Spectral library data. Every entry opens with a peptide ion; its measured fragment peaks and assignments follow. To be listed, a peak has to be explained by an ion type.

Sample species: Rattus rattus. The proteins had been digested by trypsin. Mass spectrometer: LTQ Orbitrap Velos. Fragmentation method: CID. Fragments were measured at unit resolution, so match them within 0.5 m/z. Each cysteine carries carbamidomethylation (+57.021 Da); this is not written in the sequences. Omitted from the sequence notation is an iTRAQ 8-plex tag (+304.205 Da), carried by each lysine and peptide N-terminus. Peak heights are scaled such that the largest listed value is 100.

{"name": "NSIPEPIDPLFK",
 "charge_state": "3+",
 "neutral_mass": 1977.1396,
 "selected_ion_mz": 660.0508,
 "data": [[404.79,46,"y4^2+"],[451.37,57,"y1"],[452.31,3,"y1 iso1"],[462.36,38,"y5^2+"],[471.93,12,"b6^2+"],[488.31,3,"b2-H2O"],[506.28,6,"b2"],[528.19,13,"b7^2+"],[567.36,45,"y7^2+"],[576.90,9,"b8-H2O^2+"],[585.98,6,"b8^2+"],[598.42,73,"y2"],[599.51,11,"y2 iso1"],[601.36,15,"b3-H2O"],[619.38,100,"b3"],[620.47,13,"b3 iso1"],[634.47,10,"b9^2+"],[680.38,44,"y9^2+"],[690.90,18,"b10^2+"],[711.57,10,"y3"],[712.44,4,"y3 iso1"],[764.57,21,"b11^2+"],[808.60,68,"y4"],[809.56,6,"y4 iso1"],[845.54,55,"b5"],[846.52,6,"b5 iso1"],[923.60,32,"y5"],[924.69,5,"y5 iso1"],[1055.68,31,"b7"],[1056.77,6,"b7 iso1"],[1133.79,3,"y7"],[1152.64,6,"b8-H2O"],[1170.68,43,"b8"],[1171.66,12,"b8 iso1"]]}
Probability: 99%

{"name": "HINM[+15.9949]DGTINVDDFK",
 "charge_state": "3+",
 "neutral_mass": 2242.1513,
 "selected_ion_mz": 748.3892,
 "data": [[442.38,16,"b1"],[451.40,27,"y1"],[452.39,5,"y1 iso1"],[466.44,11,"b5^2+"],[494.99,5,"b6^2+"],[536.42,64,"b7-H2O^2+"],[545.39,22,"b7^2+"],[555.39,14,"b2"],[592.99,20,"b8-H2O^2+"],[598.46,36,"y2"],[599.45,9,"y2 iso1"],[601.82,9,"b8^2+"],[650.12,15,"b9-H2O^2+"],[659.07,74,"b9^2+"],[669.39,5,"b3"],[708.63,77,"b10^2+"],[713.48,36,"y3"],[766.22,12,"b11^2+"],[810.51,8,"y4-H2O"],[823.68,29,"b12^2+"],[828.54,100,"y4"],[829.55,31,"y4 iso1"],[897.29,14,"b13^2+"],[927.59,29,"y5"],[928.59,11,"y5 iso1"],[931.56,9,"b5"],[1024.61,8,"y6-NH3"],[1041.60,51,"y6"],[1042.61,22,"y6 iso1"],[1071.59,7,"b7-H2O"],[1089.56,7,"b7"],[1154.75,4,"y7"],[1202.63,10,"b8"],[1203.66,6,"b8 iso1"]]}
Probability: 99%